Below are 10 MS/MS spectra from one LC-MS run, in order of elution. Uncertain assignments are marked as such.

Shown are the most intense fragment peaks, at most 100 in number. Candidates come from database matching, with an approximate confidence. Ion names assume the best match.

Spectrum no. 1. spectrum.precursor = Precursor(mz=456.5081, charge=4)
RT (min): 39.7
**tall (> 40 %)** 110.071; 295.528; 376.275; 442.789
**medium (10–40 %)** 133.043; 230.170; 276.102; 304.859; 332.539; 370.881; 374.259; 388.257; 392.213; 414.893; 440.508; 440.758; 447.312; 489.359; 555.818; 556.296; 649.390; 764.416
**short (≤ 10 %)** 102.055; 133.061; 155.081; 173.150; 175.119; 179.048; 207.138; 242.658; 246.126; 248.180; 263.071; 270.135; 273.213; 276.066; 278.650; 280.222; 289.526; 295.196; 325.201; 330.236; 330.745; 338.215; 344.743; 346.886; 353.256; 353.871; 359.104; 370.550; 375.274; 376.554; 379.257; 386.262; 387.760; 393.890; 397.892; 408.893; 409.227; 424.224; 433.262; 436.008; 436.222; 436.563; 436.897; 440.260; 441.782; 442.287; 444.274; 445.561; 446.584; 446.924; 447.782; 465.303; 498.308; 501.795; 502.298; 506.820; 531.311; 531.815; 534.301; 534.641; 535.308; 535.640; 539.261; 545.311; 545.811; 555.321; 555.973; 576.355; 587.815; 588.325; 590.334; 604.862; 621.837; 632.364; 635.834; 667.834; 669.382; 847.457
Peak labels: 376.275: y1 | 489.359: y2 | 649.390: y3 | 325.201: y3^2 | 764.416: y4 | 344.743: b2^2 | 388.257: b3^2 | 304.859: b4^3 | 353.871: b5^3 | 587.815: b6^2 | 392.213: b6^3 | 667.834: b7^2 | 445.561: b7^3 | 632.364: y3-17 | 847.457: y5-64 | 379.257: b3-18^2 | 447.782: b4-18^2 | 440.508: prec-64^4 | 110.071: immonium H | 133.043: immonium C(cam) | 230.170: cleaved tag | 440.758: prec-64^4 iso1
Sequence: [+229.1629]-K[+229.1629]TSHM[+15.9949]DC[+57.0215]IK[+229.1629] [98%]
Formula: C69[13C]12H138N17[15N]3O22S2; Calculated monoisotopic mass: 1822.0050 Da; Intensity explained: 44%

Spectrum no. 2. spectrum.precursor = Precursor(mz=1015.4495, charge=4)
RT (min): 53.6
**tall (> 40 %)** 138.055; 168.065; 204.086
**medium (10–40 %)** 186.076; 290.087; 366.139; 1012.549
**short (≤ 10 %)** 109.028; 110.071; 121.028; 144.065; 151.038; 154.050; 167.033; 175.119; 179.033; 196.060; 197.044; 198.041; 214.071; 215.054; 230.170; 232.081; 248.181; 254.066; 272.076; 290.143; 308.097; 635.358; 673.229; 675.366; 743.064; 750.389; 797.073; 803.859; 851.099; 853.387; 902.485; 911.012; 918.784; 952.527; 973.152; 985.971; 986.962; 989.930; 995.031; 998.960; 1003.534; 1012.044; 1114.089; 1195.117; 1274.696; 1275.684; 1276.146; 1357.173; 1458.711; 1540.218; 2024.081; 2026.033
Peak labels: no assignments
Sequence: none found

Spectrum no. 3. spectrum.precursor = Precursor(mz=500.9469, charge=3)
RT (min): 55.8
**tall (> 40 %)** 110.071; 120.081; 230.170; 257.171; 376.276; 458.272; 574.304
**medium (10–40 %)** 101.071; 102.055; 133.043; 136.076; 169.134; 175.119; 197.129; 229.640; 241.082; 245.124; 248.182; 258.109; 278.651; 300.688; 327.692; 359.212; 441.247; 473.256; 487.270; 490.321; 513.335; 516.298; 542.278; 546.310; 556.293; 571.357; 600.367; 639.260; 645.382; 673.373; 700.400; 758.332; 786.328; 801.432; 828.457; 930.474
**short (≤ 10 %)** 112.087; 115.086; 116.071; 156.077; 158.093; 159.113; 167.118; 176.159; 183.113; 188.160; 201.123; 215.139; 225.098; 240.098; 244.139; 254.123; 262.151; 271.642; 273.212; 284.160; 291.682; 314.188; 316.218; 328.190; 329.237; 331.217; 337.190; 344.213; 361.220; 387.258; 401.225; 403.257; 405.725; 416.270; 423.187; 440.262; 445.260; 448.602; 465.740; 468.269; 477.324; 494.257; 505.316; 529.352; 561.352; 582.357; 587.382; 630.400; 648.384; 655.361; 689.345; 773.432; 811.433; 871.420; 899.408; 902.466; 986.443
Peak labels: 175.119: y1 | 262.151: y2 | 361.220: y3 | 458.272: y4 | 229.640: y4^2 | 571.357: y5 | 700.400: y6 | 828.457: y7 | 359.212: b1 | 487.270: b2 | 574.304: b3 | 673.373: b4 | 801.432: b5 | 930.474: b6 | 158.093: y1-17 | 244.139: y2-18 | 245.124: y2-17 | 440.262: y4-18 | 441.247: y4-17 | 811.433: y7-17 | 405.725: y7-18^2 | 556.293: b3-18 | 655.361: b4-18 | 331.217: a1 | 546.310: a3 | 645.382: a4 | 773.432: a5 | 284.160: PVS internal | 101.071: immonium Q | 102.055: immonium E | 112.087: immonium R-17 | 230.170: cleaved tag
Sequence: [+229.1629]-EQSVQEIPVSR [99%]
Formula: C61[13C]4H110N17[15N]O22; Calculated monoisotopic mass: 1499.8147 Da; Intensity explained: 43%

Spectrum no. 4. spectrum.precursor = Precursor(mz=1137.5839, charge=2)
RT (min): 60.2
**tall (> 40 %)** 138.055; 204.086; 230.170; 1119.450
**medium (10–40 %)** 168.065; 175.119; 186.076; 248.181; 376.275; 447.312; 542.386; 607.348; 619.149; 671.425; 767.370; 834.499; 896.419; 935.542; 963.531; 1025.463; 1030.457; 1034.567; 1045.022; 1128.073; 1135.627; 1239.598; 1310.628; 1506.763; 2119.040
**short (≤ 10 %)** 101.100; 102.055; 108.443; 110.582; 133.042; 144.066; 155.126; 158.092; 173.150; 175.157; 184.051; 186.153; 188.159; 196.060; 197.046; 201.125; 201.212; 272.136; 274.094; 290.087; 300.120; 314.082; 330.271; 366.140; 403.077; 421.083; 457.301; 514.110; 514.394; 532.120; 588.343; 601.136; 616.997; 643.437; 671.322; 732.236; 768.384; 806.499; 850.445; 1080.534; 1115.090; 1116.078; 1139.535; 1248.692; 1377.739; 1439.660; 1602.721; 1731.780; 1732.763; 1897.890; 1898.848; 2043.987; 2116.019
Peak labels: no assignments
Sequence: unassigned

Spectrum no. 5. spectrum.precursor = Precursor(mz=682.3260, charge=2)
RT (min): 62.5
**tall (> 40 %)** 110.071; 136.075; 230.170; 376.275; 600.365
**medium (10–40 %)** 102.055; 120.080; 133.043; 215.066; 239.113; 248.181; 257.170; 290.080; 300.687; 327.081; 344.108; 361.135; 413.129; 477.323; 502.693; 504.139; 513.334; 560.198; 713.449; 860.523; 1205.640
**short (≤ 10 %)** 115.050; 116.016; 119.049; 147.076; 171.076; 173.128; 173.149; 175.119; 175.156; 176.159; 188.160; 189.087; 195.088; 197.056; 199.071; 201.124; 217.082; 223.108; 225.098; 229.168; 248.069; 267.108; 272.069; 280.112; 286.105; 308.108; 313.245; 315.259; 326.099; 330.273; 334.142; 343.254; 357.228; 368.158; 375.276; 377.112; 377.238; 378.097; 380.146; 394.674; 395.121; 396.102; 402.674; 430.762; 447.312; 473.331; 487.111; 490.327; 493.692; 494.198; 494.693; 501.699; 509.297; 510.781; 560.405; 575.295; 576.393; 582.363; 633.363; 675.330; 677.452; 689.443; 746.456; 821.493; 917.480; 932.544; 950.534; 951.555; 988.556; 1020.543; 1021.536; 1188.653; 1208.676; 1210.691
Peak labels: no assignments
Sequence: not identified

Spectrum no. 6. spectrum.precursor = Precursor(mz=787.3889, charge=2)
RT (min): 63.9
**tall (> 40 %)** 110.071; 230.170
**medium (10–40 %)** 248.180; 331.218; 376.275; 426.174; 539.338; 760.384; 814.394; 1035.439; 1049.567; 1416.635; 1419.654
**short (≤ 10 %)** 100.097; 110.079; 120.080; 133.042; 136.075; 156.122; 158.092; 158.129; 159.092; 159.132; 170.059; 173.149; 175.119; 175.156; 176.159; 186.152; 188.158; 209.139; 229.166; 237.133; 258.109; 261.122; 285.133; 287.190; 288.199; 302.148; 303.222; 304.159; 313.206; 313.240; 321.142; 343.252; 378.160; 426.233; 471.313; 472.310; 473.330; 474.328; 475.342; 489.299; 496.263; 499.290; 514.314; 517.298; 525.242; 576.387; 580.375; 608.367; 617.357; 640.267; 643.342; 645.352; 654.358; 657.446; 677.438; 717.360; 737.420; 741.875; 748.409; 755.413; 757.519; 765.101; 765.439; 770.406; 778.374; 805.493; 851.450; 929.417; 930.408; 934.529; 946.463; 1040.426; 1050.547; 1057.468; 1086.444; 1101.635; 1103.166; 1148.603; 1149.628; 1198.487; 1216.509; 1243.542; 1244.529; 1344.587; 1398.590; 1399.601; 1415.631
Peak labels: 376.275: y1 | 539.338: y2 | 654.358: y3 | 814.394: y4 | 929.417: y5 | 1057.468: y6 | 1243.542: y7 | 331.218: b1 | 517.298: b2 | 645.352: b3 | 760.384: b4 | 1035.439: b6 | 1198.487: b7 | 499.290: b2-18 | 303.222: a1 | 489.299: a2 | 617.357: a3 | 778.374: prec-18^2 | 133.042: immonium C(cam) | 136.075: immonium Y | 159.092: immonium W | 230.170: cleaved tag
Sequence: [+229.1629]-TWQDC[+57.0215]DYK[+229.1629] [99%]
Formula: C64[13C]8H106N14[15N]2O21S; Calculated monoisotopic mass: 1572.7648 Da; Intensity explained: 45%

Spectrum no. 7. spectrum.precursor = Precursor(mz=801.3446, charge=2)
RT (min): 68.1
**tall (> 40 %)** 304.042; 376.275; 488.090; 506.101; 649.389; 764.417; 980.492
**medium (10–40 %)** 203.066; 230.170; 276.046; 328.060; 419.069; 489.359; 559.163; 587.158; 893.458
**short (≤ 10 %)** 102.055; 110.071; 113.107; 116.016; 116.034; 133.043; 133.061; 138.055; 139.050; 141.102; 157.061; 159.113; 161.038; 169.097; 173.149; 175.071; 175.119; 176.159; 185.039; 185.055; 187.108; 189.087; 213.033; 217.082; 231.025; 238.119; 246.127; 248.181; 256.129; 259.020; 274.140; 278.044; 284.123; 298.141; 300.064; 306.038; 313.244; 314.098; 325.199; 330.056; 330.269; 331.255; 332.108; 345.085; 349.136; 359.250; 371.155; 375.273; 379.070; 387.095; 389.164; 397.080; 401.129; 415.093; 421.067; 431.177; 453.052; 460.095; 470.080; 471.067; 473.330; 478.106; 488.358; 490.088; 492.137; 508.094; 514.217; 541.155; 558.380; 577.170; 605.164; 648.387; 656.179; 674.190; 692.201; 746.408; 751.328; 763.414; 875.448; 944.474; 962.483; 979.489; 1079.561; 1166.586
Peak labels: no assignments
Sequence: unidentified

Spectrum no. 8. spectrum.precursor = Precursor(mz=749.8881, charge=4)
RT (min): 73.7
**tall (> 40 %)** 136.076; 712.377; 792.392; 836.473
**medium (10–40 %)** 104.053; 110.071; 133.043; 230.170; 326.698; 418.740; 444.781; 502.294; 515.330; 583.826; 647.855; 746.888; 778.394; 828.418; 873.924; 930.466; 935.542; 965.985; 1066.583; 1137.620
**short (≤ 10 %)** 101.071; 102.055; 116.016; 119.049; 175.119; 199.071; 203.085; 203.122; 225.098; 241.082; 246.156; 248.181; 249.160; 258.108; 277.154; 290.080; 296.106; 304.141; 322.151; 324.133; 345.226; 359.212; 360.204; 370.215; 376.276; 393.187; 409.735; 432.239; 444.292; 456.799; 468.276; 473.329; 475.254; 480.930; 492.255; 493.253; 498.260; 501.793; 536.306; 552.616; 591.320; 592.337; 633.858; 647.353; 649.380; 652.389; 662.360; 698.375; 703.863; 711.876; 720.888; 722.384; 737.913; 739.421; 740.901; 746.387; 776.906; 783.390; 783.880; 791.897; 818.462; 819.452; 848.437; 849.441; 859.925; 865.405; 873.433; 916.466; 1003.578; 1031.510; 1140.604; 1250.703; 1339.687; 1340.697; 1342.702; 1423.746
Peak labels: 175.119: y1 | 246.156: y2 | 345.226: y3 | 444.292: y4 | 515.330: y5 | 652.389: y6 | 326.698: y6^2 | 739.421: y7 | 370.215: y7^2 | 836.473: y8 | 418.740: y8^2 | 935.542: y9 | 468.276: y9^2 | 1066.583: y10 | 1137.620: y11 | 1250.703: y12 | 444.781: b4^2 | 1003.578: b5 | 502.294: b5^2 | 583.826: b6^2 | 647.855: b7^2 | 1423.746: b8 | 712.377: b8^2 | 792.392: b9^2 | 873.924: b10^2 | 930.466: b11^2 | 965.985: b12^2 | 1031.510: b13^2 | 818.462: y8-18 | 819.452: y8-17 | 409.735: y8-18^2 | 698.375: y13-18^2 | 778.394: y14-18^2 | 703.863: b8-17^2 | 783.390: b9-18^2 | 783.880: b9-17^2 | 865.405: b10-17^2 | 203.085: AM internal | 225.098: SH internal | 249.160: YL-28 internal | 258.108: QE internal | 277.154: YL internal | 290.080: EC[+57.0215] internal | 304.141: PSH-18 internal | 322.151: PSH internal | 393.187: PSHA internal | 492.255: PSHAV internal | 101.071: immonium Q | 102.055: immonium E | 104.053: immonium M | 110.071: immonium H | 133.043: immonium C(cam) | 136.076: immonium Y | 230.170: cleaved tag
Sequence: [+229.1629]-K[+229.1629]SVDDYQEC[+57.0215]YLAMVPSHAVVAR [99%]
Formula: C126[13C]8H212N32[15N]2O39S2; Calculated monoisotopic mass: 2995.5301 Da; Intensity explained: 78%

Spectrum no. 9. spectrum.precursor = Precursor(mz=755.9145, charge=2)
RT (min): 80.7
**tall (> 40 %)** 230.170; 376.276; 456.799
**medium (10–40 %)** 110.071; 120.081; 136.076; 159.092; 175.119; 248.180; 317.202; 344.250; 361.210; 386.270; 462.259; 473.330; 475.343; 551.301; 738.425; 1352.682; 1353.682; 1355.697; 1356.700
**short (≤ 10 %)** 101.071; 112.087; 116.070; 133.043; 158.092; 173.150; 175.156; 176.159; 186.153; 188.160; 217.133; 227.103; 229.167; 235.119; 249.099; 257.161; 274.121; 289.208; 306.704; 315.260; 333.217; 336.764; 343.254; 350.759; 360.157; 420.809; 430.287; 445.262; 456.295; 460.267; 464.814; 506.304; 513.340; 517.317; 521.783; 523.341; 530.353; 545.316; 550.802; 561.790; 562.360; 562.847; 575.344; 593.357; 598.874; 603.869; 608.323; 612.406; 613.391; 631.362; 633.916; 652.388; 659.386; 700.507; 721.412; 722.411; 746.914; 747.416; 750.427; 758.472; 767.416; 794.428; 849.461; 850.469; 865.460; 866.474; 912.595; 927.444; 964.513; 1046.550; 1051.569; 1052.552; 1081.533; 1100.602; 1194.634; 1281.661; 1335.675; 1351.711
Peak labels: no assignments
Sequence: no confident match

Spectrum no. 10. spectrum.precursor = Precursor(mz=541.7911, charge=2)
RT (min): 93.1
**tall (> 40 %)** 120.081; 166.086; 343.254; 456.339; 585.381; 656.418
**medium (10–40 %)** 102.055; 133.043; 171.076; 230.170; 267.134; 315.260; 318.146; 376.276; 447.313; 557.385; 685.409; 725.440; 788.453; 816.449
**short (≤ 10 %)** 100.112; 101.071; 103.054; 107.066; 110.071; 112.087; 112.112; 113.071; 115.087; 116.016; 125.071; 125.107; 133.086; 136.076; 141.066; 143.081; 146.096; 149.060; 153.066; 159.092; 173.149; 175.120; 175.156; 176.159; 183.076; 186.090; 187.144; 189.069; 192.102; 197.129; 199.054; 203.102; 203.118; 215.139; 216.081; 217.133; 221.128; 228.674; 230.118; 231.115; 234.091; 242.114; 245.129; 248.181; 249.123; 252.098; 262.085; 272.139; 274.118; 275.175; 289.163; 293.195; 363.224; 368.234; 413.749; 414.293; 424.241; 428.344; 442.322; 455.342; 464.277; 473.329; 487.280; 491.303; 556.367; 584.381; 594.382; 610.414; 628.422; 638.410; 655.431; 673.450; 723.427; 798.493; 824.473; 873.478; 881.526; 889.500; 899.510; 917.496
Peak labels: no assignments
Sequence: unassigned

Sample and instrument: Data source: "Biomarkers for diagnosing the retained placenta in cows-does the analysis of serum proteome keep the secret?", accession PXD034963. Taxonomy: Bos taurus. The study asked whether the serum proteome of dairy cows reveals biomarkers of retained placenta. Serum collected 12-24 h after calving from 9 cows with retained placenta and 6 with physiologic puerperium was compared by TMT-labelled LC-MS/MS, with each run holding five samples plus a pooled internal standard. Experimental condition: material: serum; time: 12-24 h after calving; mixed groups: retained placenta and physiologic puerperium samples plus pooled internal standard. Protease: trypsin. Acquisition instrument: Q Exactive.